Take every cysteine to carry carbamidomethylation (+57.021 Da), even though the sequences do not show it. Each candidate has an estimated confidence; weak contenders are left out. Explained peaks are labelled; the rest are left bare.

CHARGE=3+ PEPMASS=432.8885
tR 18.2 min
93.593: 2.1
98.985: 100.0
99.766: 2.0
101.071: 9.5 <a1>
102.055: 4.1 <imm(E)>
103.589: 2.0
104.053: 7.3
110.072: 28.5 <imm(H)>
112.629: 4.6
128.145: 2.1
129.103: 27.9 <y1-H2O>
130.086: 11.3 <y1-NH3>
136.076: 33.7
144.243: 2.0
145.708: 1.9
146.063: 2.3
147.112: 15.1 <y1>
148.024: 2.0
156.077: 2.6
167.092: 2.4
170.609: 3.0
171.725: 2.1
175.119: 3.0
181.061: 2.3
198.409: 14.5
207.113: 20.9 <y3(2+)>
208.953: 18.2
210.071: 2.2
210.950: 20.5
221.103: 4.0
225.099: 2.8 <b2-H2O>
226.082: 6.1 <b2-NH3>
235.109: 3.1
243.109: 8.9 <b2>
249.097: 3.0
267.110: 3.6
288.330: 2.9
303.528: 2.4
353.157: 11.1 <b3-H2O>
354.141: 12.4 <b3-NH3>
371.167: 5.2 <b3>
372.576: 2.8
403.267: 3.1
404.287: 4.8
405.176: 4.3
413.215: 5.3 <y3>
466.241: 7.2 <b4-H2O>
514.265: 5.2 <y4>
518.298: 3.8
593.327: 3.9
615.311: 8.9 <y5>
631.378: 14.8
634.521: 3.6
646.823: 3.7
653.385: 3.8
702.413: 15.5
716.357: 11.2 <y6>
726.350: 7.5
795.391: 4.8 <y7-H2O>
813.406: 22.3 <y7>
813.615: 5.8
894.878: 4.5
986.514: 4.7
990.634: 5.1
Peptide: QNQIPTTTHEK (confidence 99%)
Mods: none
Molecular formula: C54H89N17O20
Theoretical neutral mass: 1295.6470 Da
Bond coverage: 8 of 10
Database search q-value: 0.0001
Residues the ladder does not order: Q1-N2, H9-E10

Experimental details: This one is from Schistosoma mansoni. Sample conditions: material: esophageal fragment; time: adult, 45 days after mouse infection. Proteolytic enzyme: trypsin.